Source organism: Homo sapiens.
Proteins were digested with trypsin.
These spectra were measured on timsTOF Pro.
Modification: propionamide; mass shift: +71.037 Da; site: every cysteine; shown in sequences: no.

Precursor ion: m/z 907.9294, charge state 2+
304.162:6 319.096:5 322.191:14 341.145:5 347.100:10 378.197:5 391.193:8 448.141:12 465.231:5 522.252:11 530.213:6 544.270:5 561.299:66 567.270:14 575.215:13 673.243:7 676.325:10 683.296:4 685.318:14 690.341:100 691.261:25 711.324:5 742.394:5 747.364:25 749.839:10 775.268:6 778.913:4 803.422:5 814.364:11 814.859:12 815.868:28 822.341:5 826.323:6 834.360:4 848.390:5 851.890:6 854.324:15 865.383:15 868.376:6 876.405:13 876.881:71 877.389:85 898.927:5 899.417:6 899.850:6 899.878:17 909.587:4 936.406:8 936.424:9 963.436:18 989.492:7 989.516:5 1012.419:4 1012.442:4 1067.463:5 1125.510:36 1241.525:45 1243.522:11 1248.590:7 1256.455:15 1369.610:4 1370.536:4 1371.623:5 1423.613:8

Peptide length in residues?
The peptide is 18 residues long.

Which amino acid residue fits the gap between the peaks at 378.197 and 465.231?
Here the gap is 87.034, a match for serine (S) with its residue mass of 87.032.

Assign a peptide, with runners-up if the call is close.
LAHACGSDWIPAGSSGSK
ID confidence: 99%

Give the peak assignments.
- 322.191: b3
- 378.197: y4
- 465.231: y5
- 522.252: y6
- 567.270: b5
- 690.341: y8
- 711.324: b7
- 803.422: y9
- 815.868: y16^2
- 898.927: precursor-18^2
- 899.417: precursor-17^2
- 989.516: y10
- 1012.442: b9
- 1125.510: b10
- 1248.590: y13
Probably co-isolated: GDCVECMACSDNTVR, 2+, precursor 908.36. Ions: b3 347.100, b5 575.215, y7 865.383, y8 936.424, y9 1067.463